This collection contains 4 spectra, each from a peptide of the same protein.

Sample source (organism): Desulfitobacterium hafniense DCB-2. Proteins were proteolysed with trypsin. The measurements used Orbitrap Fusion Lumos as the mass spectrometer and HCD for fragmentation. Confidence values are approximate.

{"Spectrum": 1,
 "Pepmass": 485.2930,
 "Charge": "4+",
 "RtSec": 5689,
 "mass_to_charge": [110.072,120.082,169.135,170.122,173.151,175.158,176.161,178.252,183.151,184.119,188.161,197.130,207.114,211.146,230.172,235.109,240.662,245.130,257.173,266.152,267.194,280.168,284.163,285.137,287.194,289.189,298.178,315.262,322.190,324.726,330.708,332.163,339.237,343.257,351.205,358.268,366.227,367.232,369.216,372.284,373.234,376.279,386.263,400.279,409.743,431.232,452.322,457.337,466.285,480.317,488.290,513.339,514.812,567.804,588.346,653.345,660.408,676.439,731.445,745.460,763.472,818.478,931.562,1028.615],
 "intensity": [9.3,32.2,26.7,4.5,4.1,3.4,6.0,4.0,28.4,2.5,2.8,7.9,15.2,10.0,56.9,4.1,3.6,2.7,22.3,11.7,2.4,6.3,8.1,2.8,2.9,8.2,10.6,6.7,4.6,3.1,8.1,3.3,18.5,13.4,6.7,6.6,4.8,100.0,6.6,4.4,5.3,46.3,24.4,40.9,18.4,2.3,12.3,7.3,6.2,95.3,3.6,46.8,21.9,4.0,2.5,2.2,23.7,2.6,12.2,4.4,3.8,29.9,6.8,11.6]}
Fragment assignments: 376.279 [y1], 513.339 [y2], 257.173 [y2^2+], 660.408 [y3], 330.708 [y3^2+], 731.445 [y4], 366.227 [y4^2+], 818.478 [y5], 409.743 [y5^2+], 931.562 [y6], 466.285 [y6^2+], 1028.615 [y7], 514.812 [y7^2+], 588.346 [y8^2+], 367.232 [b1], 184.119 [b1^2+], 480.317 [b2], 240.662 [b2^2+], 289.189 [b3^2+], 676.439 [b4], 763.472 [b5], 358.268 [y1-18], 745.460 [b5-18], 373.234 [b5-18^2+], 339.237 [a1], 452.322 [a2], 169.135 [internal-PV-28], 183.151 [internal-IP-28], 197.130 [internal-PV], 207.114 [internal-SF-28], 211.146 [internal-IP], 235.109 [internal-SF], 245.130 [internal-FP], 266.152 [internal-PVS-18], 280.168 [internal-PIS-18], 284.163 [internal-PVS], 285.137 [internal-FH], 298.178 [internal-PIS], 332.163 [internal-SFP], 369.216 [internal-PISA], 431.232 [internal-PVSF], 653.345 [internal-PISAFH], 110.072 [immonium H], 120.082 [immonium F], 230.172 [whole tag]
Assignment: (+229.16)-HIPVSFPISAFHK(+229.16)
Confidence: 99%

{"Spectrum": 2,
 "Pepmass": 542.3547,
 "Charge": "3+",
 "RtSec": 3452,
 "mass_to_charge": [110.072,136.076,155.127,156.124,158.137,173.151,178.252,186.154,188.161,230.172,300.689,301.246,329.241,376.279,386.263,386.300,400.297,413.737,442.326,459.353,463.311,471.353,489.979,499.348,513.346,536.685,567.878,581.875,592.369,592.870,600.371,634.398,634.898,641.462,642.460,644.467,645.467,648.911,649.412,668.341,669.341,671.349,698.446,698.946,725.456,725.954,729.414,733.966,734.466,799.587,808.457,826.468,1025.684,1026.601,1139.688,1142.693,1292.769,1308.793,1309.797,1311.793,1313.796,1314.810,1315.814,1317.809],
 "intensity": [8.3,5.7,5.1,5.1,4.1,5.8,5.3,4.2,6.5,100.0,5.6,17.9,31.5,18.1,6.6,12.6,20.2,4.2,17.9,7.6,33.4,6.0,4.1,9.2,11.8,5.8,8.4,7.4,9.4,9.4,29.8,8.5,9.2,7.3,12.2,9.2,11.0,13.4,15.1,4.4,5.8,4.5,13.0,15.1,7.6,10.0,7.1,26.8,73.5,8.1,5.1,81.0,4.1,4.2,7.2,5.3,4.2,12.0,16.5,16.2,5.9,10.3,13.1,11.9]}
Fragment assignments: 376.279 [y1], 463.311 [y2], 600.371 [y3], 300.689 [y3^2+], 729.414 [y4], 826.468 [y5], 413.737 [y5^2+], 592.369 [y6^2+], 648.911 [y7^2+], 329.241 [b1], 442.326 [b2], 799.587 [b3], 400.297 [b3^2+], 1025.684 [b5], 513.346 [b5^2+], 581.875 [b6^2+], 808.457 [y5-18], 301.246 [a1], 110.072 [immonium H], 230.172 [whole tag], 592.870 [y6^2+ 13C], 649.412 [y7^2+ 13C]
Assignment: (+229.16)-VLK(+229.16)PEHSK(+229.16)
Confidence: 99%

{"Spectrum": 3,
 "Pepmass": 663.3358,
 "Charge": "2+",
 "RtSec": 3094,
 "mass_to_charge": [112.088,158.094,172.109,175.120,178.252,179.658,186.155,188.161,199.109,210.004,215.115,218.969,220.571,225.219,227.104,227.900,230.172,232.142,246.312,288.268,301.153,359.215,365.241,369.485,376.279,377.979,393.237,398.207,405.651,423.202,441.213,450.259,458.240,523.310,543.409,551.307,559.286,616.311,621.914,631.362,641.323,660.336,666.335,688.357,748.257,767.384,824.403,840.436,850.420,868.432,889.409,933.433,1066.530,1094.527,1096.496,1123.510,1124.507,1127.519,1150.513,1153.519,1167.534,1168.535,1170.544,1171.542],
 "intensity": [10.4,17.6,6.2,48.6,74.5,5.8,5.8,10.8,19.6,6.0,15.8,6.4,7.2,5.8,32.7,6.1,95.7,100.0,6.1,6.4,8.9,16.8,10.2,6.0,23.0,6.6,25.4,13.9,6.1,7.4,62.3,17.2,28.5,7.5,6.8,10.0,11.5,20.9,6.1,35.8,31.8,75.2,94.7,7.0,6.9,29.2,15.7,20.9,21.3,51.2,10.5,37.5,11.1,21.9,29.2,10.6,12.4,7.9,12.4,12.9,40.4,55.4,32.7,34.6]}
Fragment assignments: 175.120 [y1], 232.142 [y2], 458.240 [y4], 559.286 [y5], 660.336 [y6], 933.433 [y9], 393.237 [b1], 450.259 [b2], 551.307 [b3], 666.335 [b4], 767.384 [b5], 868.432 [b6], 1094.527 [b8], 158.094 [y1-17], 215.115 [y2-17], 441.213 [y4-17], 850.420 [b6-18], 365.241 [a1], 523.310 [a3], 840.436 [a6], 1066.530 [a8], 199.109 [internal-TP], 227.104 [internal-PE], 112.088 [immonium R-17], 230.172 [whole tag]
Assignment: (+229.16)-YGTDTTPEGR
Confidence: 99%

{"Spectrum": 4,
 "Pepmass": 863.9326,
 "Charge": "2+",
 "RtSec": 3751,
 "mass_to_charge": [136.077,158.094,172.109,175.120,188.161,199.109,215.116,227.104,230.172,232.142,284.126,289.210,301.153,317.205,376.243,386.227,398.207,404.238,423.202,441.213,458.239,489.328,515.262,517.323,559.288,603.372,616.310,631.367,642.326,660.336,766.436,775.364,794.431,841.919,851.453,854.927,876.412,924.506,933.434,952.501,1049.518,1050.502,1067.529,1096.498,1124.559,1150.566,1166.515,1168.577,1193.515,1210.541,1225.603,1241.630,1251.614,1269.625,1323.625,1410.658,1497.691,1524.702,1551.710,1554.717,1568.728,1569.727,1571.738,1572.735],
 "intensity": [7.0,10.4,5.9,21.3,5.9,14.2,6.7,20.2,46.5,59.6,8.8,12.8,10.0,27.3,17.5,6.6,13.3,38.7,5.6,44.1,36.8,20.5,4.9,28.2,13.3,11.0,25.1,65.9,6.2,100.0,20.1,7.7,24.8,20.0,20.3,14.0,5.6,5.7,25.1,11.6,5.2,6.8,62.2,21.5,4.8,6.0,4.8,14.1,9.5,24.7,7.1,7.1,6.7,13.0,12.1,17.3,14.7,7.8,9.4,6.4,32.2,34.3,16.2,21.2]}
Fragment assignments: 175.120 [y1], 232.142 [y2], 458.239 [y4], 559.288 [y5], 660.336 [y6], 775.364 [y7], 876.412 [y8], 933.434 [y9], 1096.498 [y10], 1210.541 [y11], 1323.625 [y12], 1410.658 [y13], 317.205 [b1], 404.238 [b2], 517.323 [b3], 631.367 [b4], 794.431 [b5], 851.453 [b6], 952.501 [b7], 1067.529 [b8], 1168.577 [b9], 1269.625 [b10], 158.094 [y1-17], 215.116 [y2-17], 441.213 [y4-17], 642.326 [y6-18], 1193.515 [y11-17], 386.227 [b2-18], 1049.518 [b8-18], 1050.502 [b8-17], 1150.566 [b9-18], 1251.614 [b10-18], 289.210 [a1], 376.243 [a2], 489.328 [a3], 603.372 [a4], 766.436 [a5], 924.506 [a7], 1241.630 [a10], 854.927 [prec-18^2+], 199.109 [internal-TP], 227.104 [internal-PE], 284.126 [internal-PEG], 136.077 [immonium Y], 230.172 [whole tag]
Assignment: (+229.16)-SSLNYGTDTTPEGR
Confidence: 99%

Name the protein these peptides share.
Anaerobic ribonucleoside-triphosphate reductase (Dhaf_0351, B8G1P5).

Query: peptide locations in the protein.
VLKPEHSK (150-157), SSLNYGTDTTPEGR (359-372), YGTDTTPEGR (363-372), HIPVSFPISAFHK (651-663).

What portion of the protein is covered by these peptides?
Residue count: 35 covered of 789 total (4%).